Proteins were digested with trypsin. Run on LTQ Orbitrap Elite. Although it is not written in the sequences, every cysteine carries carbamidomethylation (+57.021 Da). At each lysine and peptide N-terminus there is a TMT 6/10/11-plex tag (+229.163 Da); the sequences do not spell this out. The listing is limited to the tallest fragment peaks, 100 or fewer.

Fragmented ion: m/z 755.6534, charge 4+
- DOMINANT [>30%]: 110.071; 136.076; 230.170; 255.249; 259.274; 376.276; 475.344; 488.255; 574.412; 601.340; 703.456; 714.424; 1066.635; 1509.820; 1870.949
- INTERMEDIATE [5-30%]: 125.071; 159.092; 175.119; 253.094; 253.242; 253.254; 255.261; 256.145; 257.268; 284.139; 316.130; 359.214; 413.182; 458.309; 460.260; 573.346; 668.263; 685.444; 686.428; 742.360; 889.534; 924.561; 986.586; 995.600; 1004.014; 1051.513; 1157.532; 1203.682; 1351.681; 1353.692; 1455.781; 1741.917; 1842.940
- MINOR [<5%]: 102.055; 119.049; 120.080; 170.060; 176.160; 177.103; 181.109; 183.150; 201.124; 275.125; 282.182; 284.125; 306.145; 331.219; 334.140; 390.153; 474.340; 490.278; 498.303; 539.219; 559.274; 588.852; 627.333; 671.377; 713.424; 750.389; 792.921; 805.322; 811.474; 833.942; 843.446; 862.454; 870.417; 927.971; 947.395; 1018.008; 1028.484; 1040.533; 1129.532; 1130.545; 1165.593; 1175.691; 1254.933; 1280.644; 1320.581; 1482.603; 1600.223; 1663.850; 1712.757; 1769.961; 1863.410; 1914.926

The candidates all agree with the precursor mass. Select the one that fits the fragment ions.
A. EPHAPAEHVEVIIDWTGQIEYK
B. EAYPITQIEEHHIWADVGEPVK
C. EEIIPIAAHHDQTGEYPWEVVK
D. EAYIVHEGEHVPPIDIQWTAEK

Final answer: C, EEIIPIAAHHDQTGEYPWEVVK.

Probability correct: 0.99
Peak assignments:
* 376.276 = y1
* 475.344 = y2
* 574.412 = y3
* 703.456 = y4
* 889.534 = y5
* 986.586 = y6
* 359.214 = b1
* 488.255 = b2
* 601.340 = b3
* 714.424 = b4
* 811.474 = b5
* 924.561 = b6
* 995.600 = b7
* 1066.635 = b8
* 1455.781 = b11
* 1741.917 = b14
* 1870.949 = b15
* 685.444 = y4-H2O
* 686.428 = y4-NH3
* 833.942 = b13-H2O^2
* 862.454 = b14-H2O^2
* 331.219 = a1
* 460.260 = a2
* 573.346 = a3
* 253.094 = HD internal
* 256.145 = PW-CO internal
* 275.125 = HH internal
* 282.182 = PIA internal
* 284.139 = PW internal
* 316.130 = WE internal
* 390.153 = HHD internal
* 413.182 = PWE internal
* 490.278 = PIAAH internal
* 627.333 = PIAAHH internal
* 102.055 = immonium E
* 110.071 = immonium H
* 136.076 = immonium Y
* 159.092 = immonium W
* 230.170 = tag ion